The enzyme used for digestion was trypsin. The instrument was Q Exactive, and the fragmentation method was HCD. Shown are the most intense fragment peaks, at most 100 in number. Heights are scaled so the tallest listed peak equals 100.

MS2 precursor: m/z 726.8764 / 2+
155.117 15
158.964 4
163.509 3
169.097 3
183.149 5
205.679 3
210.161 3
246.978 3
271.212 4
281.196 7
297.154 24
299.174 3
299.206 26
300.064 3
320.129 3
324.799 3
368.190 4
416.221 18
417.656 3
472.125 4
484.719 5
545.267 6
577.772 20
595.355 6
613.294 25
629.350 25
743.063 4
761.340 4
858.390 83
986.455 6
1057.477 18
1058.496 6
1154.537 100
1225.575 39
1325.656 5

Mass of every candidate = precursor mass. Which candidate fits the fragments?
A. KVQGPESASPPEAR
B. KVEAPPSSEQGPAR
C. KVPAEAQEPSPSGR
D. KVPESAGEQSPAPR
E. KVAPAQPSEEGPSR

Answer: E

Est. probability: 0.99
Fragment matches:
- y4, 416.221
- y5, 545.267
- y7, 761.340
- y8, 858.390
- y9, 986.455
- y10, 1057.477
- y11, 1154.537
- y11^2, 577.772
- y12, 1225.575
- y12^2, 613.294
- b3, 299.206
- b6, 595.355
- y9-18^2, 484.719
- b2-18, 210.161
- b3-18, 281.196
- a3, 271.212
- int(AP), 169.097
- int(PAQ), 297.154
- int(APAQ), 368.190